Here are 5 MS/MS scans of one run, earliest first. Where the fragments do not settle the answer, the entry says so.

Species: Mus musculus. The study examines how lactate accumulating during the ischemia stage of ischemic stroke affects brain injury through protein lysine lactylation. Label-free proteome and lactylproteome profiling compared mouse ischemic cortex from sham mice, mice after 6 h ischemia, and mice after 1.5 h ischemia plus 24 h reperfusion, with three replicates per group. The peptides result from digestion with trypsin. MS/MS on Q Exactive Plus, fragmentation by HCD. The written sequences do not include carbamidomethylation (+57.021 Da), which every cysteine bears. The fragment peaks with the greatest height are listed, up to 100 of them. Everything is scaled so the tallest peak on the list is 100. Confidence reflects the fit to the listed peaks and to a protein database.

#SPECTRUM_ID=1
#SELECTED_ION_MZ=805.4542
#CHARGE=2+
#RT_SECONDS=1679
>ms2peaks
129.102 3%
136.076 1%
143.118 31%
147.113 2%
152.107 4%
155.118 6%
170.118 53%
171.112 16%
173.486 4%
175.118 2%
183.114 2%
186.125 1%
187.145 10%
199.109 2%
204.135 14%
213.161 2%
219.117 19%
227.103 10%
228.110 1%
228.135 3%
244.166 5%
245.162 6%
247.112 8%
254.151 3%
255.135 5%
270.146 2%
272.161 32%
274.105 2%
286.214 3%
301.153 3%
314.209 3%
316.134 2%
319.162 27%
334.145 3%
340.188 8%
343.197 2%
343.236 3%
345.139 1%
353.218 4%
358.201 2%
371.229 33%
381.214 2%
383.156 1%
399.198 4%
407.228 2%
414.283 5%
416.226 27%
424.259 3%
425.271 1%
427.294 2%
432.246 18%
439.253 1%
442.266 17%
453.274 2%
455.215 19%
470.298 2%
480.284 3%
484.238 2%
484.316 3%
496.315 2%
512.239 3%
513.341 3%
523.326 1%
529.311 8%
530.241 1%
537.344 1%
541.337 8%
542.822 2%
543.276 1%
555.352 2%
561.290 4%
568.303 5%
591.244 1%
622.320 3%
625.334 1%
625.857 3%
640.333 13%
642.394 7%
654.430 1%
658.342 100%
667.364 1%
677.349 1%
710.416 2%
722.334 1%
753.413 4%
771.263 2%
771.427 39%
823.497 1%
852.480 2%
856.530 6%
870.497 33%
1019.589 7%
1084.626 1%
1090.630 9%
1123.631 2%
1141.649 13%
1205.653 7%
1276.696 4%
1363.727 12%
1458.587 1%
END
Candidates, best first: not identified

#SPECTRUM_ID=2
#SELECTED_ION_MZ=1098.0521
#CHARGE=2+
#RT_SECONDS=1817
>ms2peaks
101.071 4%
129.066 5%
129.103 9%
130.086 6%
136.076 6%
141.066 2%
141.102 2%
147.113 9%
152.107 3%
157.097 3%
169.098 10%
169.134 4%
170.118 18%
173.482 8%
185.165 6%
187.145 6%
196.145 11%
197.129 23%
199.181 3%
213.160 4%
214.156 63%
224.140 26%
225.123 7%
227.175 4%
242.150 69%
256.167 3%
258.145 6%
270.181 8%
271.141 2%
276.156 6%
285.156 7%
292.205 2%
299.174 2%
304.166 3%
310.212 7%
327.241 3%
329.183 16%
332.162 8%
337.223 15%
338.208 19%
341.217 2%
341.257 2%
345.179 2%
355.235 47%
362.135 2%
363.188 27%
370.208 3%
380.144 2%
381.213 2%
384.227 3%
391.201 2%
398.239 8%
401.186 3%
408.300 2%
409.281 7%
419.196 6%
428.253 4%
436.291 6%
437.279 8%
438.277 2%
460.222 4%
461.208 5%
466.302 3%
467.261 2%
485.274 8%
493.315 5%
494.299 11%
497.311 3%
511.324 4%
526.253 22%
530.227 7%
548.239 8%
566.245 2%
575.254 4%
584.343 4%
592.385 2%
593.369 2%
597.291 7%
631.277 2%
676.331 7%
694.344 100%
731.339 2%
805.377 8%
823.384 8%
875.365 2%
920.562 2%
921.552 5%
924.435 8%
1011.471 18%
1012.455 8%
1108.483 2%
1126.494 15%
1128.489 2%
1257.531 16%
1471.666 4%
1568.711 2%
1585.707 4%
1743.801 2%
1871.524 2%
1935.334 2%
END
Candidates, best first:
  QLIVGVNK[hydroxyisobutyryl]MDSTEPAYSEK	0.90
Bonds covered: 16 of 18
Peak annotations: 694.344 (y6); 242.150 (b2); 214.156 (a2); 355.235 (b3); 363.188 (y3); 224.140 (b2-H2O); 526.253 (y4); 338.208 (b3-NH3); 1011.471 (y9); 329.183 (internal NK[hydroxyisobutyryl]); 1257.531 (y11); 337.223 (b3-H2O); 1126.494 (y10); 494.299 (b5-NH3); 169.098 (internal PA); 147.113 (y1); 129.103 (y1-H2O); 805.377 (y7-H2O); 485.274 (internal GVNK[hydroxyisobutyryl]); 437.279 (b4-NH3); 924.435 (y8); 332.162 (internal PAY); 823.384 (y7); 270.181 (internal IVG); 548.239 (internal K[hydroxyisobutyryl]MDS); 597.291 (y5); 225.123 (b2-NH3); 676.331 (y6-H2O); 185.165 (internal IV-CO); 419.196 (internal PAYS); 276.156 (y2); 136.076 (Y immonium); 436.291 (b4-H2O); 258.145 (y2-H2O); 130.086 (y1-NH3); 461.208 (internal K[hydroxyisobutyryl]MD); 493.315 (b5-H2O); 575.254 (internal NK[hydroxyisobutyryl]MD); 511.324 (b5); 1585.707 (y13); 460.222 (internal NK[hydroxyisobutyryl]M); 428.253 (internal VNK[hydroxyisobutyryl]); 213.160 (internal IV); 227.175 (internal LI); 1471.666 (y12); 101.071 (a1); 199.181 (internal LI-CO); 157.097 (internal VG); 327.241 (a3); 370.208 (internal VGVN); 256.167 (internal VGV); 592.385 (b6-H2O); 345.179 (y3-H2O); 141.102 (internal PA-CO); 1108.483 (y10-H2O); 920.562 (b8-H2O); 593.369 (b6-NH3); 362.135 (internal YSE-H2O); 380.144 (internal YSE); 271.141 (internal GVN)

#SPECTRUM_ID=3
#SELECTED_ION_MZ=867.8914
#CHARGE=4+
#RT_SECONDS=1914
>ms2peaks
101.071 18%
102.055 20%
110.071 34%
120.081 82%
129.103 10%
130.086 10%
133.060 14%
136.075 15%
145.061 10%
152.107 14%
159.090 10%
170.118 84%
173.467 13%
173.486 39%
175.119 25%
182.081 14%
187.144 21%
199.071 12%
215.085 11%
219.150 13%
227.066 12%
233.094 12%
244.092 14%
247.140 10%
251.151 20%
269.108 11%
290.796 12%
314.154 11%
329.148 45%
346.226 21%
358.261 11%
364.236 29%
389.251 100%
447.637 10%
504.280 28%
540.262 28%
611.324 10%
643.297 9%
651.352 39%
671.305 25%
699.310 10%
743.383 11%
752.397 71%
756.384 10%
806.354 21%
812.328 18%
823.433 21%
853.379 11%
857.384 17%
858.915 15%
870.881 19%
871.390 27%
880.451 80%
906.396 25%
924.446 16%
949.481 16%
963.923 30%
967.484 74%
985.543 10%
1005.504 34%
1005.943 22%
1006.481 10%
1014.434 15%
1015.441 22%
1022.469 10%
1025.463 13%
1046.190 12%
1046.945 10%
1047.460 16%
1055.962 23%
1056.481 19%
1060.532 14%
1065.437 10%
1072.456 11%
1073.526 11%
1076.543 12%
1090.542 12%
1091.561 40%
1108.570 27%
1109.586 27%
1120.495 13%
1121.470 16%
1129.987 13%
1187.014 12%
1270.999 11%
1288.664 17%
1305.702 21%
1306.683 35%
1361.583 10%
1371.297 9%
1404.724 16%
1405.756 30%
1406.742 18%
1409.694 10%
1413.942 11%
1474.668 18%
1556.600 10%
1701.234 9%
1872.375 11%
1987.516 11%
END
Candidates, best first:
  MTVAHMWFDNQIHEADTTEDQSGATFDK[hydroxyisobutyryl]R with an M+1 precursor	0.90
Bonds covered: 21 of 28
Peak annotations: 389.251 (y2); 120.081 (F immonium); 880.451 (y7); 967.484 (y8); 752.397 (y5); 651.352 (y4); 110.071 (H immonium); 963.923 (b16^2); 504.280 (y3); 540.262 (b5); 871.390 (b14^2 13C); 671.305 (b6); 906.396 (b15^2); 175.119 (y1); 1055.962 (b18-H2O^2); 1005.943 (b17-NH3^2); 823.433 (y6); 806.354 (b13^2); 102.055 (E immonium); 251.151 (internal IH); 870.881 (b14^2); 101.071 (Q immonium); 1474.668 (b12); 857.384 (b7); 949.481 (y8-H2O); 1014.434 (b17^2); 244.092 (internal DQ); 1120.495 (b19-H2O^2); 233.094 (b2); 1187.014 (b20^2); 314.154 (b3-H2O); 215.085 (b2-H2O); 269.108 (internal HM); 1361.583 (b11); 1022.469 (y25^3); 159.090 (W immonium); 145.061 (internal SG)

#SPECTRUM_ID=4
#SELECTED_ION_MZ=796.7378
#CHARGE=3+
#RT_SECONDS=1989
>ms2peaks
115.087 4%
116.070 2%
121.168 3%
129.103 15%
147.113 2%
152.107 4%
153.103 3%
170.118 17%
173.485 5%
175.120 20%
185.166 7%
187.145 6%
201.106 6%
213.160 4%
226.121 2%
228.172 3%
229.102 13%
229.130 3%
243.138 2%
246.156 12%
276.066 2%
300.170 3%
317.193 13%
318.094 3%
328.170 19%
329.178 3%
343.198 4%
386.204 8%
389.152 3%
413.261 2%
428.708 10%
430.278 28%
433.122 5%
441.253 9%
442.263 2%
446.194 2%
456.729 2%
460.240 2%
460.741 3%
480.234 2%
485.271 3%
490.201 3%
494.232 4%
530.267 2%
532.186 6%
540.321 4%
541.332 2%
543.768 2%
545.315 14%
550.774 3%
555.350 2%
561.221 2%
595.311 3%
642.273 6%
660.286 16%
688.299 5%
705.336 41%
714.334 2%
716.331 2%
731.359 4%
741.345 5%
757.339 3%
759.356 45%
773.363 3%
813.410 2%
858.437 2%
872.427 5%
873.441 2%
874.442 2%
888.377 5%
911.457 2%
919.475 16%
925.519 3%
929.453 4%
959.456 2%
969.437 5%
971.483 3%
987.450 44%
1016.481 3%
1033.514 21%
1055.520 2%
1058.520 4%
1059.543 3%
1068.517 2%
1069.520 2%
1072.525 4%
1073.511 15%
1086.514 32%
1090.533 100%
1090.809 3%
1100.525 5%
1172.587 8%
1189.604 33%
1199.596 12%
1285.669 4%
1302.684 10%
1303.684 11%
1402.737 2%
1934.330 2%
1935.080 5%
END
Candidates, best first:
  VKDSDDVPMVLVGNK[hydroxyisobutyryl]CDLAAR	0.90
Bonds covered: 17 of 20
Peak annotations: 1090.533 (y9); 759.356 (b7); 987.450 (b9); 705.336 (y6); 1189.604 (y10); 1086.514 (b10); 430.278 (y4); 1033.514 (y8); 175.120 (y1); 328.170 (internal VPM); 660.286 (b6); 919.475 (y7); 1073.511 (y9-NH3); 545.315 (y5); 229.102 (internal PM); 317.193 (y3); 1199.596 (b11); 246.156 (y2); 1303.684 (y11 13C); 1302.684 (y11); 428.708 (b8^2); 441.253 (internal PMVL); 386.204 (internal GNK[hydroxyisobutyryl]); 1172.587 (y10-NH3); 185.166 (internal VL-CO); 201.106 (internal PM-CO); 642.273 (b6-H2O); 433.122 (internal DSDD); 688.299 (y6-NH3); 741.345 (b7-H2O); 969.437 (b9-H2O); 1058.520 (a10); 494.232 (b9^2); 1072.525 (y9-H2O); 213.160 (internal VL); 343.198 (b3); 731.359 (a7); 540.321 (internal PMVLV); 1285.669 (y11-NH3); 300.170 (y3-NH3); 1016.481 (y8-NH3); 595.311 (y10^2); 229.130 (y2-NH3); 490.201 (internal K[hydroxyisobutyryl]CD); 389.152 (internal CDL); 318.094 (internal DSD); 228.172 (b2); 485.271 (internal VGNK[hydroxyisobutyryl]); 971.483 (y17-NH3^2); 959.456 (a9); 1069.520 (b10-H2O 13C); 543.768 (b10^2); 276.066 (internal CD); 1068.517 (b10-H2O); 460.240 (y7^2)

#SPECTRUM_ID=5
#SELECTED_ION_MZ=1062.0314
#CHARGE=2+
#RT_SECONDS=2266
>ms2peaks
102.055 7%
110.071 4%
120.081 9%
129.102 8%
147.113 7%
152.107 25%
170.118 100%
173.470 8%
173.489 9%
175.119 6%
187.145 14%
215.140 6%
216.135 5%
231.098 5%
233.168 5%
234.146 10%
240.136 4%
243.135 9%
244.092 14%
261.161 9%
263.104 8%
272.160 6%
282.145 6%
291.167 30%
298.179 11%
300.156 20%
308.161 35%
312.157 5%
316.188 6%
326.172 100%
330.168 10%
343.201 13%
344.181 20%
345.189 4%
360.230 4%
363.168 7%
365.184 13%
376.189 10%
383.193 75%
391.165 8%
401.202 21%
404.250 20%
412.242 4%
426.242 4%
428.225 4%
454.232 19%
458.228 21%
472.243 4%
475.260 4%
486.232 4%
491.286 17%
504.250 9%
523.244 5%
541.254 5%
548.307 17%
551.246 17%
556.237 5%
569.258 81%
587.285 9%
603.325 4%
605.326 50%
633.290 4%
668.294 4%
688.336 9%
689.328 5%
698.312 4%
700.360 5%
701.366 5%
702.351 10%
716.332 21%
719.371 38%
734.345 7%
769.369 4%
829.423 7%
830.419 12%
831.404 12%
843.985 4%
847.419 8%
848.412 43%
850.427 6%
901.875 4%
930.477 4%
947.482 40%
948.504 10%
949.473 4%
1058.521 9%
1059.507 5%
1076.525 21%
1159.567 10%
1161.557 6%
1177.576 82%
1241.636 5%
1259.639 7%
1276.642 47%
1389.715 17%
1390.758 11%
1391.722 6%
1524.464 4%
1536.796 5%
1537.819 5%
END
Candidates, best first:
  EK[hydroxyisobutyryl]GADFLVTEVENGGSLGSK	0.90
Bonds covered: 18 of 19
Peak annotations: 326.172 (b2-H2O); 1177.576 (y12); 569.258 (b5-H2O); 383.193 (b3-H2O); 605.326 (y7); 1276.642 (y13); 848.412 (y9); 947.482 (y10); 719.371 (y8); 291.167 (y3); 401.202 (b3); 1076.525 (y11); 716.332 (b6-H2O); 458.228 (internal K[hydroxyisobutyryl]GAD); 404.250 (y4); 344.181 (b2); 454.232 (b4-H2O); 1389.715 (y14); 548.307 (y6); 491.286 (y5); 244.092 (internal EN); 343.201 (internal K[hydroxyisobutyryl]GA); 702.351 (y8-NH3); 330.168 (internal VTE); 234.146 (y2); 376.189 (internal DFL); 1159.567 (b10-NH3); 261.161 (internal FL); 1058.521 (y11-H2O); 120.081 (F immonium); 391.165 (internal GADF); 847.419 (b7); 129.102 (y1-H2O); 263.104 (internal DF); 102.055 (a1); 829.423 (b7-H2O); 734.345 (b6); 147.113 (y1); 316.188 (a2); 272.160 (internal K[hydroxyisobutyryl]G); 1059.507 (y11-NH3); 233.168 (internal FL-CO); 231.098 (internal TE); 701.366 (y8-H2O); 216.135 (y2-H2O); 312.157 (internal VTE-H2O); 1536.796 (y15); 475.260 (internal DFLV); 360.230 (internal FLV); 472.243 (b4)